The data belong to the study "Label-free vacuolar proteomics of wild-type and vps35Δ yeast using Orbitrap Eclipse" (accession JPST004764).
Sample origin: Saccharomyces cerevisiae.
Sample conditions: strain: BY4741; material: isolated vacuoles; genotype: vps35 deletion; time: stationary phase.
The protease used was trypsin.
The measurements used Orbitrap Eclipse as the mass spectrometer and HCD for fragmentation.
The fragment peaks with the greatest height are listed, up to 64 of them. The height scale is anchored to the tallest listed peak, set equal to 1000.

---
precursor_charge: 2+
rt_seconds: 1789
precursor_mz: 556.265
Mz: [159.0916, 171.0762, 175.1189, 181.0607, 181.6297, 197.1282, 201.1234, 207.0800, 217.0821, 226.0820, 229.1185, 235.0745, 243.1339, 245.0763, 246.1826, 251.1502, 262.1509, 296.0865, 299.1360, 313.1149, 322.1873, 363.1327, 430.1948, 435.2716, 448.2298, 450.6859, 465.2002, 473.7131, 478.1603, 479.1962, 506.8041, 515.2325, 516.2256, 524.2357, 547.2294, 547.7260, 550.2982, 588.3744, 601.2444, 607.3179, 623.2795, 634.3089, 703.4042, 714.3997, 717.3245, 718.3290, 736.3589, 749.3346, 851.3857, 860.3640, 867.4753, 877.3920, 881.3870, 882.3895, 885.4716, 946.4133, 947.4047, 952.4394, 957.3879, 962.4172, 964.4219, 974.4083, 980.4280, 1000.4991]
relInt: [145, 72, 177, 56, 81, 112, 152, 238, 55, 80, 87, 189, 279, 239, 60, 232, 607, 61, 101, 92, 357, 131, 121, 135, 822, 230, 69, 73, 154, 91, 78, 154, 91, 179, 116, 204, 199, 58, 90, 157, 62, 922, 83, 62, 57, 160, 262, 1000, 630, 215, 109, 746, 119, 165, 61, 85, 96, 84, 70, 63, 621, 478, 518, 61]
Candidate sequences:
- LHAIDGEDEL - firm
Modified residues: none; Calculated mass: 1110.5193 Da; Intensity explained: 22%; Protein match: GPI transamidase component GPI17 (GPI17, Q04080); Observed mass: 1110.515 Da
Interpreted peaks: 851.39 is b8 | 980.43 is b9 | 322.19 is b3 | 243.13 is y2-H2O | 736.36 is b7 | 251.15 is b2 | 550.30 is b5 | 607.32 is b6 | 435.27 is b4 | 952.44 is a9 | 962.42 is b9-H2O
Likely co-fragmented peptide: M[+15.9949]SQDWWSR/2 at m/z 556.23, with 175.12 is y1 | 235.07 is b2 | 262.15 is y2 | 363.13 is b3 | 448.23 is y3 | 478.16 is b4 | 634.31 is y4 | 749.33 is y5 | 877.39 is y6 | 964.42 is y7